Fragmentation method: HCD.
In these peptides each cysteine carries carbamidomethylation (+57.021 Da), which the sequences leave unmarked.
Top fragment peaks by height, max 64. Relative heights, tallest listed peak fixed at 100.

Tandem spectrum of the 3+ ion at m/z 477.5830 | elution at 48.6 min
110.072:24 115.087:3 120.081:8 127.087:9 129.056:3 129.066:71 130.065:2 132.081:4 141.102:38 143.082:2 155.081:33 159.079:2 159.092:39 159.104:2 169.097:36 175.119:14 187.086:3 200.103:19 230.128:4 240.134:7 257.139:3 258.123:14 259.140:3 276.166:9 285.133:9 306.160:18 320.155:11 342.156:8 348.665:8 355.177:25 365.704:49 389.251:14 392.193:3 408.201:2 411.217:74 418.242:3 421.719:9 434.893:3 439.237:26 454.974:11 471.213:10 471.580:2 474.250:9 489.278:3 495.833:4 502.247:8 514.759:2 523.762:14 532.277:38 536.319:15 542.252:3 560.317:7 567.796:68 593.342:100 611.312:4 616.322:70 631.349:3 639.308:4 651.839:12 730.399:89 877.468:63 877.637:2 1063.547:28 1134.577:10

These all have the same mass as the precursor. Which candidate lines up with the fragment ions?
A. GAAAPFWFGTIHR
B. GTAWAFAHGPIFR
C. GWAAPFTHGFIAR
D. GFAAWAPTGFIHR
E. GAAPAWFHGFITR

E, GAAPAWFHGFITR.

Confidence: very high
Labelled peaks: 110.072 H immonium; 115.087 int(AA-CO); 120.081 F immonium; 129.066 b2; 141.102 int(AP-CO); 143.082 int(AA); 159.092 W immonium; 169.097 int(AP); 175.119 y1; 200.103 b3; 230.128 int(AW-CO); 240.134 int(AAP); 257.139 int(FH-CO); 258.123 int(AW); 259.140 y2-NH3; 276.166 y2; 285.133 int(FH); 342.156 int(FHG); 355.177 int(PAW); 365.704 y6++; 389.251 y3; 411.217 y10+++; 434.893 y11+++; 439.237 y7++; 471.213 int(WFH); 471.580 precursor-H2O+++; 502.247 int(PAWF); 523.762 y8-NH3++; 532.277 y8++; 536.319 y4; 542.252 int(AWFH); 567.796 y9++; 593.342 y5; 616.322 y10++; 639.308 int(PAWFH); 651.839 y11++; 730.399 y6; 877.468 y7; 1063.547 y8; 1134.577 y9